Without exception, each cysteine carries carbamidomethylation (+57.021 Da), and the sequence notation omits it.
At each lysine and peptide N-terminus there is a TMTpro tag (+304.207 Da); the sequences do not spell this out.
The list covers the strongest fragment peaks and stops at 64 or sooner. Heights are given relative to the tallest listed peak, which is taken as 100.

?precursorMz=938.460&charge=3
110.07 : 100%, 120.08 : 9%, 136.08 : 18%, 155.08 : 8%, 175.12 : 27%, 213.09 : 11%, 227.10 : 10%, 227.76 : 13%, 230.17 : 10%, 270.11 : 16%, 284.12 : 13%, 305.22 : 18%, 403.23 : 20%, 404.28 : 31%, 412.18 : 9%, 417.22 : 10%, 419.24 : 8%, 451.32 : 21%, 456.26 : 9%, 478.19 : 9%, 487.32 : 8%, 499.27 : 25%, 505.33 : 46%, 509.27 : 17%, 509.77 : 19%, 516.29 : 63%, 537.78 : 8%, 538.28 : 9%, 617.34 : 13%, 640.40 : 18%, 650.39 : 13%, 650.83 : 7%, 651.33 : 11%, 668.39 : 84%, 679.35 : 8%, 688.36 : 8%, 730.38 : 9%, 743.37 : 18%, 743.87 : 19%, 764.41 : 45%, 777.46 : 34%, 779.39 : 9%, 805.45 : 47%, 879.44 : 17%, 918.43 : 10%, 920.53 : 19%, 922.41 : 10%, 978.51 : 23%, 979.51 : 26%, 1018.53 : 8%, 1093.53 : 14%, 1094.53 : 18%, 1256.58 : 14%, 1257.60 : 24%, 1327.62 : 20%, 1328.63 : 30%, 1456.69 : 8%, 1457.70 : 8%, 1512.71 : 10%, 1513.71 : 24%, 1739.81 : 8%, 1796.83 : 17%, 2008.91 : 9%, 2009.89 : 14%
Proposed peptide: VTYHPDGPEGQ[+0.9840]AYDVDFTPPFR (confidence 65%); else VTYHPDGPEGQAYDVDFTPPFR at M+1 (confidence 20%)
Organism: Homo sapiens; Neutral mass: 2812.358 Da
Fragment ions for the leading candidate:
110.07,imm. H
120.08,imm. F
136.08,imm. Y
155.08,int(GP)
175.12,y1
213.09,int(PD)
227.10,int(PE)
270.11,int(PDG)
284.12,int(GPE)
305.22,whole tag
403.23,b4²⁺
404.28,b1
419.24,y3
487.32,b2-H2O
499.27,y4-NH3
505.33,b2
509.27,b6²⁺
509.77,b6²⁺ iso1
516.29,y4
537.78,b7²⁺
538.28,b7²⁺ iso1
617.34,y5
640.40,a3
650.39,b3-H2O
650.83,b9²⁺
651.33,b9²⁺ iso1
668.39,b3
679.35,b10²⁺
743.87,b11²⁺
764.41,y6
777.46,a4
779.39,b12²⁺
805.45,b4
879.44,y7
918.43,b14²⁺
978.51,y8
979.51,y8 iso1
1093.53,y9
1094.53,y9 iso1
1256.58,y10
1327.62,y11
1328.63,y11 iso1
1456.69,y12
1457.70,y12 iso1
1513.71,y13
1739.81,y15
1796.83,y16
2008.91,y18

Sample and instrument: The sample was obtained from Homo sapiens. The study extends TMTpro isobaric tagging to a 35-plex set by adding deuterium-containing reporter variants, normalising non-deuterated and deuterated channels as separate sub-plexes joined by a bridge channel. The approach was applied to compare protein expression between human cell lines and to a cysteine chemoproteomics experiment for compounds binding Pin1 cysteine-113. Conditions of this sample: material: cells. The protein sample was treated with trypsin for digestion. Peptide fragmentation: HCD.